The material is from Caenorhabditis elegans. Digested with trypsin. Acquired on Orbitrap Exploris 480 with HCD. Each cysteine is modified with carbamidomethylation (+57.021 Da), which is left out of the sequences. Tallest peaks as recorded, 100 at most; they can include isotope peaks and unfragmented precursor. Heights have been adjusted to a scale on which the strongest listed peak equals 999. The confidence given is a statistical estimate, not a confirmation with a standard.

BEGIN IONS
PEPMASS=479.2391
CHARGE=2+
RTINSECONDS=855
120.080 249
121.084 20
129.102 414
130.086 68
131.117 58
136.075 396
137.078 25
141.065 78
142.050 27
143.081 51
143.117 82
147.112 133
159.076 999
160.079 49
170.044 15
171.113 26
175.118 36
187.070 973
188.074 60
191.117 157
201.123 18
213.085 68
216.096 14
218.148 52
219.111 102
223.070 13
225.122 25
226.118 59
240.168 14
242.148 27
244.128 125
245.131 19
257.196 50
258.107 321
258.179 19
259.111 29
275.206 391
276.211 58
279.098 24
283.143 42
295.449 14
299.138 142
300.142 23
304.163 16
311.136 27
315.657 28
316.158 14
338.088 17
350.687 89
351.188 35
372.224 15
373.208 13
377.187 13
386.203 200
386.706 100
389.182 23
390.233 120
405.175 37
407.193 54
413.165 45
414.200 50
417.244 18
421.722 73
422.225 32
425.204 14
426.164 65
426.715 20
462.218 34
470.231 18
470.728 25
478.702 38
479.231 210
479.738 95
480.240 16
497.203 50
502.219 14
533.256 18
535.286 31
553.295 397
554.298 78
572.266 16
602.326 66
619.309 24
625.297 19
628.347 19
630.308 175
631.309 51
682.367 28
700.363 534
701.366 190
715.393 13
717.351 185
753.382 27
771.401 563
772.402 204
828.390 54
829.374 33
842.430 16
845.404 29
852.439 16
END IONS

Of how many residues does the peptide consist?
Residue count: 8.

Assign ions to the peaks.
120.080 imm(F)
121.084 imm(F)+i
129.102 y1-H2O
130.086 y1-NH3
136.075 imm(Y)
137.078 imm(Y)+i
143.081 internal AA
147.112 y1
159.076 a2
160.079 a2+i
187.070 b2
188.074 b2+i
191.117 internal AF-CO
219.111 internal AF
244.128 internal DK
245.131 internal DK+i
257.196 y2-H2O
258.107 b3
258.179 y2-NH3
259.111 b3+i
275.206 y2
276.211 y2+i
279.098 internal YD
283.143 internal FY-CO
311.136 internal FY
350.687 y5^2
351.188 y5^2+i
372.224 y3-H2O
373.208 y3-NH3
386.203 y6^2
386.706 y6^2+i
390.233 y3
405.175 b4
407.193 internal YDK
421.722 y7^2
422.225 y7^2+i
426.164 internal FYD
470.231 prec-H2O^2
497.203 internal AFYD
535.286 y4-H2O
553.295 y4
554.298 y4+i
700.363 y5
701.366 y5+i
753.382 y6-H2O
771.401 y6
772.402 y6+i
842.430 y7

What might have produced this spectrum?
DAAFYDKK, very strong